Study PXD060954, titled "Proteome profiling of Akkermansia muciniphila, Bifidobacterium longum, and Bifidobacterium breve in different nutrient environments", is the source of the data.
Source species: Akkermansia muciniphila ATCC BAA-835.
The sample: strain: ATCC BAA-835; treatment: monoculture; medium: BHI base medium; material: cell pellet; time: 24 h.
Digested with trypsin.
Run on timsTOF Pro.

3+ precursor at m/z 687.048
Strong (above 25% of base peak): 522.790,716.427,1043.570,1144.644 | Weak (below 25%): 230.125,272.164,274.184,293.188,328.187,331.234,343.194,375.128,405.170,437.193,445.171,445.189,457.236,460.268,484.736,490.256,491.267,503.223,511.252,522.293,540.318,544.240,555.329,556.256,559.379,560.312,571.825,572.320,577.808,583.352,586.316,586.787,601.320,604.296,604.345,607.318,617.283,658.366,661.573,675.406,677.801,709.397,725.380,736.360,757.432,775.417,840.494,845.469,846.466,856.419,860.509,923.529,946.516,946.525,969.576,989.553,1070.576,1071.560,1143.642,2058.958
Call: KVNQIGSLTETLDTVELAK
Match confidence: fairly confident
Competing matches: none close
Mods: none
Calculated monoisotopic mass: 2058.1208 Da
Matched intensity: 14%
Bond coverage: 7 of 18
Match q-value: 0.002
Peptide ends: one end was not made by the enzyme
Order not fixed by the main ion series: K1-I5, G6-L8, T9-E10, D13-V15, L17-K19
Peak assignments: y3 = 331.23, y4 = 460.27, b11-NH3²⁺ = 577.81, b5 = 583.35, b11²⁺ = 586.32, y11-H2O²⁺ = 601.32, y12-NH3²⁺ = 658.37, b7-H2O = 709.40, y7 = 775.42, b8 = 840.49, b9-H2O = 923.53, y9 = 989.55, b10 = 1070.58